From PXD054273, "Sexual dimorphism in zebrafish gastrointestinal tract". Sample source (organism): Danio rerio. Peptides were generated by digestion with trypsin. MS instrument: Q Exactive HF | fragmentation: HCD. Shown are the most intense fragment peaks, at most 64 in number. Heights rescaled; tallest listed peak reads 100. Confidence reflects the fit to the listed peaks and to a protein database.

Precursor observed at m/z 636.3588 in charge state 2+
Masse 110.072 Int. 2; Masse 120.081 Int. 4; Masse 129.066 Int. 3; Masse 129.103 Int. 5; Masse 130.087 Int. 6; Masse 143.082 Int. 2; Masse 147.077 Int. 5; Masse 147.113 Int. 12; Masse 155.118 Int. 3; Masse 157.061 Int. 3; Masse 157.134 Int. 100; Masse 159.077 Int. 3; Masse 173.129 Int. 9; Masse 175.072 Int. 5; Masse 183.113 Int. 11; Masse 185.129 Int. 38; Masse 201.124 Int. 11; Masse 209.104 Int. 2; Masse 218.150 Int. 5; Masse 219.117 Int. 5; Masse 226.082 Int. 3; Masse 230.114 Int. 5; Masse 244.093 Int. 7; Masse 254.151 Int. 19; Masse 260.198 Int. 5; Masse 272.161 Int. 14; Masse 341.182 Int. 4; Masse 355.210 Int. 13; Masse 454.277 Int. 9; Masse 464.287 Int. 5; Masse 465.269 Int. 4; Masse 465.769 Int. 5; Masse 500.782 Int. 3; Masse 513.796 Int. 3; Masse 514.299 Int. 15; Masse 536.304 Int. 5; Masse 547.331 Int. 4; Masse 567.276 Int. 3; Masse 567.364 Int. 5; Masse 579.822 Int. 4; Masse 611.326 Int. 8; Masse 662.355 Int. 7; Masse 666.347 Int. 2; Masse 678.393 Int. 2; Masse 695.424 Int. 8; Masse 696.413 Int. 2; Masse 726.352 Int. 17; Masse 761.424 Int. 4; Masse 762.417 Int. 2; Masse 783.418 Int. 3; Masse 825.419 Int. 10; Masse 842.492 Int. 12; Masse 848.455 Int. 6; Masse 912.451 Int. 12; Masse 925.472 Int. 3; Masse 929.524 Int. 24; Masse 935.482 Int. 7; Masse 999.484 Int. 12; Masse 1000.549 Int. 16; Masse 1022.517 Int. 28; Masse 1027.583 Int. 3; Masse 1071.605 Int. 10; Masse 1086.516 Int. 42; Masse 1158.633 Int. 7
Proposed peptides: {"LSAASFQIVHAK": "99%"}
Mods: none; Mass error: -0.3 ppm; Intensity explained: 37%; From protein: Beta-hexosaminidase (hexb, A0A8M2BJ34); Location: 53-64; Measured neutral mass: 1270.703 Da
Labelled peaks: 110.07 Imm-H; 120.08 Imm-F; 129.10 y1-H2O; 130.09 y1-NH3; 147.11 y1; 173.13 a2; 183.11 b2-H2O; 201.12 b2; 218.15 y2; 230.11 int. SAA; 254.15 b3-H2O; 272.16 b3; 355.21 y3; 454.28 y4; 465.27 y8++; 465.77 y8++ isotope; 500.78 y9++; 536.30 y10++; 567.36 y5; 579.82 y11++; 678.39 y6-NH3; 695.42 y6; 842.49 y7; 929.52 y8; 1000.55 y9; 1071.61 y10; 1158.63 y11